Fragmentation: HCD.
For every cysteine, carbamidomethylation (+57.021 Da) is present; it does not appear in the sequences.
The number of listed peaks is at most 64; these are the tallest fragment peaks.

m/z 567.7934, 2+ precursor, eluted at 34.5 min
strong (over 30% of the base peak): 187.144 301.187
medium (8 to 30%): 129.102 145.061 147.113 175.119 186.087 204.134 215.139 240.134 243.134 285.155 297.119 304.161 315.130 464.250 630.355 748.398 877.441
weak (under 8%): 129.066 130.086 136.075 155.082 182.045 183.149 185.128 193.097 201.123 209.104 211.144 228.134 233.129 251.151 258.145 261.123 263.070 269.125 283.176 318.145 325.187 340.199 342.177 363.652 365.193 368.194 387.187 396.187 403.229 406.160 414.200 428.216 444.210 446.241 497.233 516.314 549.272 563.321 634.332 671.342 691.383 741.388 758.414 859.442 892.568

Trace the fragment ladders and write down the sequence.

Precursor (2+) at m/z 567.7934: neutral mass 1133.572 Da.

From the C-terminus, the y series, with water plus one proton (19.018) as its origin:
y1 147.113: +128.095 = K
y2 204.134: +57.021 = G
y3 301.187: +97.053 = P
y4 464.250: +163.063 = Y
y5 563.321: +99.071 = V
y6 691.383: +128.062 = Q
y7 748.398: +57.015 = G
y8 877.441: +129.043 = E
Gap from the last y ion to MH+: 257.14 = a gap consistent with E + K, or R + T

The b series is read from the N-terminus and starts from a proton (1.007):
b ion 145.061: +144.054 = a gap consistent with G + S
b ion 258.145: +113.084 = L/I
b ion 387.187: +129.042 = E
b ion 444.210: +57.023 = G
b ion 671.342: +227.132 = a gap consistent with A + R, or L/I + N, or Q + V

Partial sequence: (144.054 Da)LEGQVYPGK. Each L may be isoleucine.

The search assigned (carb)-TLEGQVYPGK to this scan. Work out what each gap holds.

144.054 = (carb)-T (calculated 144.053)
Total: 1133.572 Da calculated, 1133.572 Da from the precursor.

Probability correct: 99%
Peak assignments: 129.10 [y1-H2O], 130.09 [y1-NH3], 136.08 [Y immonium], 145.06 [b1], 147.11 [y1], 155.08 [int(PG)], 186.09 [int(GQ)], 204.13 [y2], 215.14 [int(LE-CO)], 228.13 [int(QV)], 233.13 [int(YP-CO)], 240.13 [b2-H2O], 243.13 [int(LE)], 258.15 [b2], 261.12 [int(YP)], 283.18 [y3-H2O], 285.16 [int(GQV)], 297.12 [int(EGQ-H2O)], 301.19 [y3], 315.13 [int(EGQ)], 318.15 [int(YPG)], 387.19 [b3], 414.20 [int(EGQV)], 428.22 [int(LEGQ)], 444.21 [b4], 446.24 [y4-H2O], 464.25 [y4], 563.32 [y5], 671.34 [b6], 691.38 [y6], 748.40 [y7], 877.44 [y8]